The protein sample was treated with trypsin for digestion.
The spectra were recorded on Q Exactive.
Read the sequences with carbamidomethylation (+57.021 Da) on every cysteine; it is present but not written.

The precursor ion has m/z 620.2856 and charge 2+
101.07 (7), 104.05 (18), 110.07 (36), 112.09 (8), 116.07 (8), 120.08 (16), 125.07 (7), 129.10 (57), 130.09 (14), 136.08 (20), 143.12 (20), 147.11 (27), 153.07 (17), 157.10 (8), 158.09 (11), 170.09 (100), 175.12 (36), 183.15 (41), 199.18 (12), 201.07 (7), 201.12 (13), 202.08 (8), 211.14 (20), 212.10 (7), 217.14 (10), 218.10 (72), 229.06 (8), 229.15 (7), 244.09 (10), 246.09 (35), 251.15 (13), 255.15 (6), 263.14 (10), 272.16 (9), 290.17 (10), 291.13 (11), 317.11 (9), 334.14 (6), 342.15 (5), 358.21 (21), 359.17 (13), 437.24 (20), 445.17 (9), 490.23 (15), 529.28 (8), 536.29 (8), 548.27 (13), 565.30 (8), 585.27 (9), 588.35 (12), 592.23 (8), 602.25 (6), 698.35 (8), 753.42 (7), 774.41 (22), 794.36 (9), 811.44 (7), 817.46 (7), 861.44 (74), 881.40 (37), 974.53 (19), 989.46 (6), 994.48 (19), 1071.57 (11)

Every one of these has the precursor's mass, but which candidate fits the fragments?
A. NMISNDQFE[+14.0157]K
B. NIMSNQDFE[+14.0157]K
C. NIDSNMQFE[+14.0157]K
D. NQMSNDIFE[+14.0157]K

A, namely NMISNDQFE[+14.0157]K.

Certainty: very likely, 90%
Fragment assignments:
218.10 → a2
129.10 → y1-18
881.40 → y7
246.09 → b2
147.11 → y1
437.24 → y3
994.48 → y8
104.05 → imm. M
120.08 → imm. F
130.09 → y1-17
359.17 → b3
548.27 → y4-17
290.17 → y2
317.11 → internal SND
445.17 → internal SNDQ
272.16 → y2-18
794.36 → y6
229.06 → b2-17
565.30 → y4
101.07 → imm. Q
342.15 → b3-17